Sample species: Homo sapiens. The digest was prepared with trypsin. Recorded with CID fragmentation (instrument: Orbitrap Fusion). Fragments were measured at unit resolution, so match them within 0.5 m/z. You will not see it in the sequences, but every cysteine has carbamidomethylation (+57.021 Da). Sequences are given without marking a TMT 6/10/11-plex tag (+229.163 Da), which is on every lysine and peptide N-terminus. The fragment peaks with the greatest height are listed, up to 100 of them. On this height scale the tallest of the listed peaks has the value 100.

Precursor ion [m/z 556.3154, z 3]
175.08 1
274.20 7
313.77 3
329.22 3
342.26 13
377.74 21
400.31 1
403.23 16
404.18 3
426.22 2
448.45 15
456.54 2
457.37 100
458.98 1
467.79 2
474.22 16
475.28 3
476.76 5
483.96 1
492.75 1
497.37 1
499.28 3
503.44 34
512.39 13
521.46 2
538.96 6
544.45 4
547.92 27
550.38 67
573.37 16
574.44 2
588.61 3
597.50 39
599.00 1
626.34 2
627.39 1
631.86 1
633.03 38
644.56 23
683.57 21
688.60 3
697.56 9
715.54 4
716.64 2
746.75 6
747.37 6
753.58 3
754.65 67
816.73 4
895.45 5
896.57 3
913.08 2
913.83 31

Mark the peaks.
- 274.20: y2
- 403.23: y3
- 474.22: y4
- 573.37: y5
- 644.56: y6
- 715.54: y7
- 816.73: y8
- 913.83: y9
- 457.37: y9^2
- 329.22: b1
- 683.57: b5
- 754.65: b6
- 377.74: b6^2
- 547.92: b10^2
- 597.50: b11^2
- 633.03: b12^2
- 747.37: b14^2
- 448.45: y9-H2O^2
- 503.44: b9-H2O^2
- 538.96: b10-H2O^2
- 588.61: b11-H2O^2
- 688.60: b13-H2O^2
- 512.39: b9^2 or y11-H2O^2
- 697.56: b13^2 or y7-H2O
- 550.38: precursor-H2O^3
- 404.18: y3 isotope
- 475.28: y4 isotope
- 574.44: y5 isotope
- 716.64: y7 isotope

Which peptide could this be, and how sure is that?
{"VPAEGAPTAAVAEVR": 0.99}